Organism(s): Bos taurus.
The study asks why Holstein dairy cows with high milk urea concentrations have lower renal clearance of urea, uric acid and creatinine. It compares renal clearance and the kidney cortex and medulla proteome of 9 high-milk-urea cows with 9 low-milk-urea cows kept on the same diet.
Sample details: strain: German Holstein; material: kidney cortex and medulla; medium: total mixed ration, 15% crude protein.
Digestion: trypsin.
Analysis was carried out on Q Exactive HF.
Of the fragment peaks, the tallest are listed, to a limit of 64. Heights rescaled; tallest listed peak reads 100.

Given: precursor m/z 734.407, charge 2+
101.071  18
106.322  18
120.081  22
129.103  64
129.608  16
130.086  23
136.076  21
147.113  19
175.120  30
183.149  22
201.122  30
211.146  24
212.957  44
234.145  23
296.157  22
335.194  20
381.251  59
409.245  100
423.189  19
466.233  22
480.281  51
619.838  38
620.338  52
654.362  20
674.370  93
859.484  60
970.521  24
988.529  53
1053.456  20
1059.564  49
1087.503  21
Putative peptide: (-17.03)-QLALAEGKPLETSK
Probability: 99%
PTMs: cyclisation to pyroglutamate on the N-terminus
Formula: C65H110N16O22
Calculated monoisotopic mass: 1466.7981 Da
Matched intensity: 66%
Backbone bonds with an ion: 8 of 13
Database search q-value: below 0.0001
Protein's organism: Bos taurus
Order not shown by the fragments: Q1-A3, G7-K8, P9-E11
Fragment annotation: imm Q 101.071; y1-H2O+ 129.103; y1-NH3+ 130.086; y1+ 147.113; internal PL-CO 183.149; internal PL 211.146; y2+ 234.145; b3+ 296.157; y3+ 335.194; a4+ 381.251; b4+ 409.245; b5+ 480.281; y6+ 674.370; y8+ 859.484; y9-H2O+ 970.521; y9+ 988.529; y10+ 1059.564